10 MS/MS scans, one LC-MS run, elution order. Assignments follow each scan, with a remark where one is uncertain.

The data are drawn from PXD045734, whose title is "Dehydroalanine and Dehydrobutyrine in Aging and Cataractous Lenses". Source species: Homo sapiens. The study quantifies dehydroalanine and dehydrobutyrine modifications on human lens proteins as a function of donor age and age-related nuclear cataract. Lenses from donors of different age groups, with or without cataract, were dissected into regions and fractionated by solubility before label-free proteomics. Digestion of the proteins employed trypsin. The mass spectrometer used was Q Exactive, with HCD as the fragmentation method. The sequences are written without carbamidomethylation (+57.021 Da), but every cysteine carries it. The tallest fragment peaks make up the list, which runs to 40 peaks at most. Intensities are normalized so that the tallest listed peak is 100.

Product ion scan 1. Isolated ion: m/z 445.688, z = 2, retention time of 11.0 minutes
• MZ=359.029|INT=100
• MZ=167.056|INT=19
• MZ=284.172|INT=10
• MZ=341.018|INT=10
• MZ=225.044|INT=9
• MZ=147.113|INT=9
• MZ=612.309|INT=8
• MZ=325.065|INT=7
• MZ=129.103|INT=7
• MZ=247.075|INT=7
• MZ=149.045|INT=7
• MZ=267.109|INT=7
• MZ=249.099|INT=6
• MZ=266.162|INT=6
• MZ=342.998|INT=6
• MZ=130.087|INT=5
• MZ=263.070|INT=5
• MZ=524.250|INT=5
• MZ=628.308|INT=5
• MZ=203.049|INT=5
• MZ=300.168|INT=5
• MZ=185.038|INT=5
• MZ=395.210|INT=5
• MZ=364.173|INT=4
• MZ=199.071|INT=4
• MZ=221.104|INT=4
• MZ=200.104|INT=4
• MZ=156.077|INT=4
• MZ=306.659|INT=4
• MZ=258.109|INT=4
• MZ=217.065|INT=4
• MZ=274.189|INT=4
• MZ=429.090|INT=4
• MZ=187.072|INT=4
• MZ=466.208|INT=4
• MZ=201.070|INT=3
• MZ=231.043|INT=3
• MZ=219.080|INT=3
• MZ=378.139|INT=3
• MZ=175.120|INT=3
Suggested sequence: not identified
Neutral mass: 889.361 Da

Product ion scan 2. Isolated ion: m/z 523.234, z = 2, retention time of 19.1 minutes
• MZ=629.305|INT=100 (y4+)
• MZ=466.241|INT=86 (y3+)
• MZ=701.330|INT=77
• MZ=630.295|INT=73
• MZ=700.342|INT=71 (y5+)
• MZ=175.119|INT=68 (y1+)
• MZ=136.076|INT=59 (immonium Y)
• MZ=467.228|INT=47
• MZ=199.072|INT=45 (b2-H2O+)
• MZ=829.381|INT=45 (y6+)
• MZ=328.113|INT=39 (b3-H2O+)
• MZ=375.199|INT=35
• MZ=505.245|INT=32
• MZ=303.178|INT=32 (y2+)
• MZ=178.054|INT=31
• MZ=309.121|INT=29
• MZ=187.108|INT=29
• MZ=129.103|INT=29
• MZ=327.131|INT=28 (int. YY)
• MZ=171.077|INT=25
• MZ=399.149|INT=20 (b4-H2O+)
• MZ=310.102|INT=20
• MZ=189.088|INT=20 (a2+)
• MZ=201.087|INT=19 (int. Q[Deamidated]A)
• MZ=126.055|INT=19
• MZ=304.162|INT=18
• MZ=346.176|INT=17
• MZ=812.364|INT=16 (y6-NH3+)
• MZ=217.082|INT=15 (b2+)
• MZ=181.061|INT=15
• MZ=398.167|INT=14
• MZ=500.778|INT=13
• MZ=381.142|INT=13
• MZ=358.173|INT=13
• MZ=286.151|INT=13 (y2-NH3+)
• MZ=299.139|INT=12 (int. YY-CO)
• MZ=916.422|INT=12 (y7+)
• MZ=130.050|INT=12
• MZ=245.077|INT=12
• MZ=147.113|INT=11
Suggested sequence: ESQ[Deamidated]AYYQR
Reliability: very likely, 85%
Also possible: ESQAYYQ[Deamidated]R - long shot, 10%
The peaks do not settle the modification site.
Chemical formula: C45H64N12O17; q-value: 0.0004; Neutral mass: 1044.453 Da

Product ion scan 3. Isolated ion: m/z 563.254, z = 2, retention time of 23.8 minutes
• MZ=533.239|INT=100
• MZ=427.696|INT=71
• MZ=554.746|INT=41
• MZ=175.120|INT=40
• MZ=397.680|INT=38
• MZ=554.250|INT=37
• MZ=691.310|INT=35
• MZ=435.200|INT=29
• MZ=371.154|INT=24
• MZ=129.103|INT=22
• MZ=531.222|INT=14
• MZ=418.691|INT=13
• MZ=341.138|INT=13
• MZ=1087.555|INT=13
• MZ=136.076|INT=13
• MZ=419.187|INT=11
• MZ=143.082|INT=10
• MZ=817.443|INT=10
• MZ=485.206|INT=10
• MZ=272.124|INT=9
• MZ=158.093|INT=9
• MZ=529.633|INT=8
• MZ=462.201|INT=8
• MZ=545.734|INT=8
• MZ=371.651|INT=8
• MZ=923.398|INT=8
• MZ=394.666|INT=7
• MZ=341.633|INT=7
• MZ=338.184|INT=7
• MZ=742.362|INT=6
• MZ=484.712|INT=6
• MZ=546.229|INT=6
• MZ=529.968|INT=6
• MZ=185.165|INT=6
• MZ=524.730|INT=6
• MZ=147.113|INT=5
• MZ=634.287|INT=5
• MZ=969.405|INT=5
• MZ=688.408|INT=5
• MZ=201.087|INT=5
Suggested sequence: no reliable match
Neutral mass: 1124.493 Da

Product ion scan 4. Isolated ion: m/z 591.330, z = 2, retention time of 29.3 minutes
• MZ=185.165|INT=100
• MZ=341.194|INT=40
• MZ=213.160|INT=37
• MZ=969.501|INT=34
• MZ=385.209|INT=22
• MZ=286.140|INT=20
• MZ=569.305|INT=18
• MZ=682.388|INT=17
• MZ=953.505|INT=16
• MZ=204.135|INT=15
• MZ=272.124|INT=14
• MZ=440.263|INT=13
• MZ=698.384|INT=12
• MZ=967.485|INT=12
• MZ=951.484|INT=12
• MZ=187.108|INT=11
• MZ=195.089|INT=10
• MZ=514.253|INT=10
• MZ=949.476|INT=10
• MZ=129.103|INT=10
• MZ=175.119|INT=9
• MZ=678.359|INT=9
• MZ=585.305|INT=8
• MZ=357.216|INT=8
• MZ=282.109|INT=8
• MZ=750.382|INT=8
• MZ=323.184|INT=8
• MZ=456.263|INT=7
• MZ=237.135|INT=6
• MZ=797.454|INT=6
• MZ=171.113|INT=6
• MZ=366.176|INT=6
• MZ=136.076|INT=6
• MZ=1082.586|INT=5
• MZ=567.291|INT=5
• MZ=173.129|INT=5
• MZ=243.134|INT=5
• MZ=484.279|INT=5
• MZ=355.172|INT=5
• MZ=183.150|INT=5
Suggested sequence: unidentified
Neutral mass: 1180.645 Da

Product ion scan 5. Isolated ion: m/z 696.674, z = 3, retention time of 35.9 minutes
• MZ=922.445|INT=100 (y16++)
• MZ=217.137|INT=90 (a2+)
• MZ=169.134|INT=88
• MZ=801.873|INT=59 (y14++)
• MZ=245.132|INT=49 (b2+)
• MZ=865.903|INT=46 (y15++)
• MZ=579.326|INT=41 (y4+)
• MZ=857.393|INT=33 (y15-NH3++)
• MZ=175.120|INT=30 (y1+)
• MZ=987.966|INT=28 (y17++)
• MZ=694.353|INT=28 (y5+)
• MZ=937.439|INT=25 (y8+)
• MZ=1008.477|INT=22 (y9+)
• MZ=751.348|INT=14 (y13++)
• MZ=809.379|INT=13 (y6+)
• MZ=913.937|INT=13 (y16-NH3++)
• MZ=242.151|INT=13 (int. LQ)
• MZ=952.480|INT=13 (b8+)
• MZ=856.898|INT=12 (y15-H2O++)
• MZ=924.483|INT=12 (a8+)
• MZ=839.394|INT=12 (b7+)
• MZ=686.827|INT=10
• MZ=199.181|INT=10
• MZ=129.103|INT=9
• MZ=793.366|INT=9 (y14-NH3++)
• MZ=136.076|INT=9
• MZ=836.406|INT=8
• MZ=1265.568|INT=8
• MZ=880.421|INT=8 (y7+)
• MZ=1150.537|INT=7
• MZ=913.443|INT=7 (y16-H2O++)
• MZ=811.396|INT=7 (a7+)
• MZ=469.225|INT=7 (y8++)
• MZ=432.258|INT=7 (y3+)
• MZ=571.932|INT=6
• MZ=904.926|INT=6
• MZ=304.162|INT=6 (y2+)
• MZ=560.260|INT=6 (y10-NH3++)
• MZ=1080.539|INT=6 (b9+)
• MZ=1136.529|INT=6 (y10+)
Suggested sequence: LMLQTETIQAGADDFKER + a sodium ion in place of a proton (+21.982 Da) (site open)
Reliability: very likely, 90%
Neutral mass: 2087.000 Da

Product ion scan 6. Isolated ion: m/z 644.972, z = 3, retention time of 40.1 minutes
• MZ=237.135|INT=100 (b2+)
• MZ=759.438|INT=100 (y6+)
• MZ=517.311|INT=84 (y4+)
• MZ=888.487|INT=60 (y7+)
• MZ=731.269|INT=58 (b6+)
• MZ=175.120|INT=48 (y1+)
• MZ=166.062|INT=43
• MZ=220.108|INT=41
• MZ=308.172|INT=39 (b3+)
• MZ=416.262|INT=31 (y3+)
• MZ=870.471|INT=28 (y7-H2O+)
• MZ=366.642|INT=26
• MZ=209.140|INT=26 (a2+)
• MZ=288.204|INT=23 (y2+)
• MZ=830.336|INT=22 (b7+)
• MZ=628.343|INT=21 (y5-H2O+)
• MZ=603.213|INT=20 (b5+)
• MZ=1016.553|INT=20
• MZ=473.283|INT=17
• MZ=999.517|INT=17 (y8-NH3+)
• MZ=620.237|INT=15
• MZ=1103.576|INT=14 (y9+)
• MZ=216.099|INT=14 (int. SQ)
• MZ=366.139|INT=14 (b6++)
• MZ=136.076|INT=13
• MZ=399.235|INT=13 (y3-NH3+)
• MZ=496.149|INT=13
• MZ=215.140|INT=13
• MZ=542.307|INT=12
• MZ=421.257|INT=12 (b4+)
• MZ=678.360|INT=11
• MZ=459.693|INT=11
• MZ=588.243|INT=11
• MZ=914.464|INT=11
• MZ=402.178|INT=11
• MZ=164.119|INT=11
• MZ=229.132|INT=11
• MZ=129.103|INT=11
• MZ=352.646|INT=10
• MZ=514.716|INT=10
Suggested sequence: VHALEQVSQELETQLR and an iron(III) ion in place of three protons (+52.911 Da), position not fixed by the fragments
Reliability: very likely, 90%
Neutral mass: 1931.894 Da

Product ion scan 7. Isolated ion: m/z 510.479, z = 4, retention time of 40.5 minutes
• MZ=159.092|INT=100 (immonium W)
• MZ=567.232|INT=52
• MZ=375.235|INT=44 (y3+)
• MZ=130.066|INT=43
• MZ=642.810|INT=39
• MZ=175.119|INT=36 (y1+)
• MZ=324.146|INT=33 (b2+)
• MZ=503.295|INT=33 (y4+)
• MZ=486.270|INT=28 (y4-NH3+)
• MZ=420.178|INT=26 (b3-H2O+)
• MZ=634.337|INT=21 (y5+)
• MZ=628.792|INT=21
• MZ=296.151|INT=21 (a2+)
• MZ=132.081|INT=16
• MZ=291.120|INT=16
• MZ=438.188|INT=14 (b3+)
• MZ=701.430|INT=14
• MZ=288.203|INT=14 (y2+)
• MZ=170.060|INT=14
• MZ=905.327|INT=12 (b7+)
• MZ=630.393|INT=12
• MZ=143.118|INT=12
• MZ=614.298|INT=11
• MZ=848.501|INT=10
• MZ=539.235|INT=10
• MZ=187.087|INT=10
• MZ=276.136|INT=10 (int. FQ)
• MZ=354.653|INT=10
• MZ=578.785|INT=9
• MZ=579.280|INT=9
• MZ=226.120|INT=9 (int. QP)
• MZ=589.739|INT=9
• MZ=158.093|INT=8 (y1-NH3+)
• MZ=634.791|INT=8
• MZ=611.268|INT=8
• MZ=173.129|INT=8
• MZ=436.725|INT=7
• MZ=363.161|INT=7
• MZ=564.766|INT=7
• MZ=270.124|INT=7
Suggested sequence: HWNEWGAFQPQMQSLR and an aluminium ion in place of three protons (+23.958 Da), position not fixed by the fragments
Reliability: very likely, 90%
Neutral mass: 2037.887 Da

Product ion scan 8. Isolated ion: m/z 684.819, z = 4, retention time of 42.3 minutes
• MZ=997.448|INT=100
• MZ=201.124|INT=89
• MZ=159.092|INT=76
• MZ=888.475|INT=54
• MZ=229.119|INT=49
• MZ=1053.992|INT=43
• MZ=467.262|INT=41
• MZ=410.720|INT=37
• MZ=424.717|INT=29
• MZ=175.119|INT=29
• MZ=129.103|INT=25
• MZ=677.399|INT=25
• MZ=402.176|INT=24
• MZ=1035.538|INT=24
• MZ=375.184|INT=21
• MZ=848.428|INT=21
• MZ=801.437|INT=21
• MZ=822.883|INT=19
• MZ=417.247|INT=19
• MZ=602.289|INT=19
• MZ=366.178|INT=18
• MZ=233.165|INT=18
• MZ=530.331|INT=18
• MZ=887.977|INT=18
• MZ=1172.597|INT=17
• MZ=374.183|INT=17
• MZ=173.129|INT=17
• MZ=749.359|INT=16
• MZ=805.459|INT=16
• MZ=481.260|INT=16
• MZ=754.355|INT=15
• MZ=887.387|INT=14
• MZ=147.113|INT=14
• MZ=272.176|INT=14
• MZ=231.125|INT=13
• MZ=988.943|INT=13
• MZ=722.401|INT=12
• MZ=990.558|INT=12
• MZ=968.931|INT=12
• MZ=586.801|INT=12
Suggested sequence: not identified
Neutral mass: 2735.247 Da

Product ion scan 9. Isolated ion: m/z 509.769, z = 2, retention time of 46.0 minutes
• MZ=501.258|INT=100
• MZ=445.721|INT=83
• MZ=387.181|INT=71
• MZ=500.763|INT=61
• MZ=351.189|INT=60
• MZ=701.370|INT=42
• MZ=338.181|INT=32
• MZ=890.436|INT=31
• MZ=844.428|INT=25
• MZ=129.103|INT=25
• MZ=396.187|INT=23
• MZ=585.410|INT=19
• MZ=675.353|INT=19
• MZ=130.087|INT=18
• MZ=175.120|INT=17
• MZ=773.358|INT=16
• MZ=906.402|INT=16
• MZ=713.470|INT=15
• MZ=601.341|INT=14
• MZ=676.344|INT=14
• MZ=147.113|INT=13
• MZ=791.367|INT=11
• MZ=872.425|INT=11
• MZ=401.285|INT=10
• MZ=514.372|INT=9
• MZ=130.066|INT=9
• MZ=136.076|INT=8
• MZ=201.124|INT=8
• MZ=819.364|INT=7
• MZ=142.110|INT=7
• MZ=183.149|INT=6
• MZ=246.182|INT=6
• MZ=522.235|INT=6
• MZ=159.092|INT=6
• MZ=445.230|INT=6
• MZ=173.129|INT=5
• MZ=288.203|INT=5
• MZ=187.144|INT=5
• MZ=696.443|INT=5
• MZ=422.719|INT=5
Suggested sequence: no reliable match
Neutral mass: 1017.523 Da

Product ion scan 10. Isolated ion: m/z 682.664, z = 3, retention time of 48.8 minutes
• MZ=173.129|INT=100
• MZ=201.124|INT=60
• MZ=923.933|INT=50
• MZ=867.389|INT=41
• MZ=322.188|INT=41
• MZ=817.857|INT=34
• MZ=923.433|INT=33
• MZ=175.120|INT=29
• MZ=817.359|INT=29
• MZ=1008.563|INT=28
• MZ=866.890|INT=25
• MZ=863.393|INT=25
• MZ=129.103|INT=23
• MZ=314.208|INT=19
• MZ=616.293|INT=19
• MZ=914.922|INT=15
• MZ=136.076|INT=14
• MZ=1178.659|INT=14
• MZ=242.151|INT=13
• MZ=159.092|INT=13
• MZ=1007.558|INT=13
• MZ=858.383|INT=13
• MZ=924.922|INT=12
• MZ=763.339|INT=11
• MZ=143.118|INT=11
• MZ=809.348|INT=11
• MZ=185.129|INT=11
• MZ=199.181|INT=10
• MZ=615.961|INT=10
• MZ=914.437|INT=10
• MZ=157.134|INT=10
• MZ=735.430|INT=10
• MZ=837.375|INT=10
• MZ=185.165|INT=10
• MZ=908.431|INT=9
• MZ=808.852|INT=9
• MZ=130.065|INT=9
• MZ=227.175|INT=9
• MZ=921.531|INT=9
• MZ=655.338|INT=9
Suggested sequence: not identified
Neutral mass: 2044.970 Da